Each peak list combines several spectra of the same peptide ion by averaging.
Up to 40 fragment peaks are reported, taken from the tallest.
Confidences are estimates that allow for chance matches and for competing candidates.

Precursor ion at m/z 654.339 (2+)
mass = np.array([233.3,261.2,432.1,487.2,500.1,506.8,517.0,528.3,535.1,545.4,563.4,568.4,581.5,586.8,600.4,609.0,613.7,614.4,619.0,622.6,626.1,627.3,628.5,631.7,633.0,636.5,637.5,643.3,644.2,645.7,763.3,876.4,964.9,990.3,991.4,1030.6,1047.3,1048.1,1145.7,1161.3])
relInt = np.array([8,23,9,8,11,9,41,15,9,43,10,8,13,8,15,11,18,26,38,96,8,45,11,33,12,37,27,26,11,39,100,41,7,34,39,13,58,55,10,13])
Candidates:
1) M(ox)IGNLVM(ox)EQLK 0.99
PTMs: oxidation on M1 and oxidation on M7; Theoretical neutral mass: 1306.6625 Da; Cleavages seen: 6 of 10; Source protein: Transcriptional repressor NrdR (nrdR, P0A8D0); Species: Escherichia coli; Order taken from the database: M1-I2, V6-M7, E8-L10
Identified fragments: 763.3 -> y6, 1047.3 -> y9, 517.0 -> y4, 876.4 -> y7, 990.3 -> y8, 261.2 -> b2, 1161.3 -> b10, 500.1 -> y4-NH3, 432.1 -> b4, 626.1 -> b6-H2O

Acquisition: The sample is from Escherichia coli. Fragmentation technique: CID. Fragment m/z values are accurate only to about 0.5.